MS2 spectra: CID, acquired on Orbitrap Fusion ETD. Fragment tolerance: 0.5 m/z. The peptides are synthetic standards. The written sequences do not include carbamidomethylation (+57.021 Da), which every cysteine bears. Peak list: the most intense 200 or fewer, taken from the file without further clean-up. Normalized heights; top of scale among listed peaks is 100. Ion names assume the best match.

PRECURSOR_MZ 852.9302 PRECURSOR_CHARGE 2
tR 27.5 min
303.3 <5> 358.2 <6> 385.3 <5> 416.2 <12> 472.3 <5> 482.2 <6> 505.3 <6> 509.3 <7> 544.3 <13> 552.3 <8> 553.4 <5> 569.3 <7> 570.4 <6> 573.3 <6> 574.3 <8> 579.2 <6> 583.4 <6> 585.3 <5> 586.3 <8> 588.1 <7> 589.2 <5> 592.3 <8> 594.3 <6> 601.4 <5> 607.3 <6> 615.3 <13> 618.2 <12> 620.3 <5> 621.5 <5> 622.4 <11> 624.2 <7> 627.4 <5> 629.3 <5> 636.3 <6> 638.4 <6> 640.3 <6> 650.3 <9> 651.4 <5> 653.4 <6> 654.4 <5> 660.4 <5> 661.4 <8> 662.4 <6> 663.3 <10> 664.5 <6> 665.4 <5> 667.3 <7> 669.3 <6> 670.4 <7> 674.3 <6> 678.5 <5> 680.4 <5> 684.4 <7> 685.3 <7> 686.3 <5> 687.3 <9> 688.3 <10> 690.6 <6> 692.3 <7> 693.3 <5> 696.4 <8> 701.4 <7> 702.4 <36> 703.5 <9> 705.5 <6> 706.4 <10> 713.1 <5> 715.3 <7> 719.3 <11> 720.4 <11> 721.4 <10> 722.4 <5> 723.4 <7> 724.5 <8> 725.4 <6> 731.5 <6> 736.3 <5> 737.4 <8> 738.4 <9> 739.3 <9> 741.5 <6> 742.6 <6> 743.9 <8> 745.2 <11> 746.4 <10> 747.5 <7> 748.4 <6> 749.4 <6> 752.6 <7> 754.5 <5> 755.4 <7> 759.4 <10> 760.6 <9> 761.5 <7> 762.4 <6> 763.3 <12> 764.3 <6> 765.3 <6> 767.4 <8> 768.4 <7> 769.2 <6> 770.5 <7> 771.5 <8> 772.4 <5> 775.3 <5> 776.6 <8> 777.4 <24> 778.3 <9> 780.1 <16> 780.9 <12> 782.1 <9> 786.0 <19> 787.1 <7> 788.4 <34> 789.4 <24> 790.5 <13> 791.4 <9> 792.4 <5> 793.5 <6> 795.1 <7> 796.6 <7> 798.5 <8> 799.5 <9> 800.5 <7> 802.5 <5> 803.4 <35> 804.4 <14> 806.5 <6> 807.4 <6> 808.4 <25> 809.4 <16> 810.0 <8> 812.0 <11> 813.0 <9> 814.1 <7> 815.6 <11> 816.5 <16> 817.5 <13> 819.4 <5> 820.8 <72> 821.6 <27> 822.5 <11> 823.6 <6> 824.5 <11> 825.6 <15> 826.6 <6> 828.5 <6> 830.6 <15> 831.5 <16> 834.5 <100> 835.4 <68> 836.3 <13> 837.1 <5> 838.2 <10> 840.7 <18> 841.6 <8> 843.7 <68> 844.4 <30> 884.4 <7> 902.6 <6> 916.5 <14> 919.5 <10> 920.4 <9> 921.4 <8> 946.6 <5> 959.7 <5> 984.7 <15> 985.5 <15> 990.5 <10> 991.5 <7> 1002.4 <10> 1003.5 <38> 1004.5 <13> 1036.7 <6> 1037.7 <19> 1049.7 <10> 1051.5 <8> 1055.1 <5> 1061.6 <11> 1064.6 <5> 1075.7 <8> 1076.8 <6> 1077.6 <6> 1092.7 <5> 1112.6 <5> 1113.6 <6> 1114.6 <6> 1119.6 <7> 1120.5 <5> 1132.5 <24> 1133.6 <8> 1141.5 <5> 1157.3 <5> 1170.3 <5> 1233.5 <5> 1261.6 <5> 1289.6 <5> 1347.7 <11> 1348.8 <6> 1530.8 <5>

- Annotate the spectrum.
  y2 +QR 303.3 | y3 +L 416.2 | y4 +Q 544.3 | y5 +A 615.3 | y7 +TS 803.4 | y8 +L 916.5 | y10 +ES 1132.5 | y12 +SQ 1347.7 | b3 +PLM(ox) 358.2 | b5 +SQ 573.3 | b8 +ESL 902.6 | b12 1289.6 | b14 +LQ 1530.8 | b8-H2O 884.4 | y6 or b6 702.4 | b9-H2O or y9-H2O 985.5 | y9 or b9 1003.5 | precursor-H2O 2+ 843.7 | y7 M+1 804.4 | y12 M+1 1348.8

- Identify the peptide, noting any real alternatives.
  1) PLM(ox)SQESLTSAQLQR - 99%

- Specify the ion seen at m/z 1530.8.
  The m/z 1530.8 peak is b14, meaning the first 14 residues (PLMSQESLTSAQLQ), charge 1+.

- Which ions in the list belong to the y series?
  y2, y3, y4, y5, y7, y8, y10 and y12.

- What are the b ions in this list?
  b3, b5, b8, b12 and b14.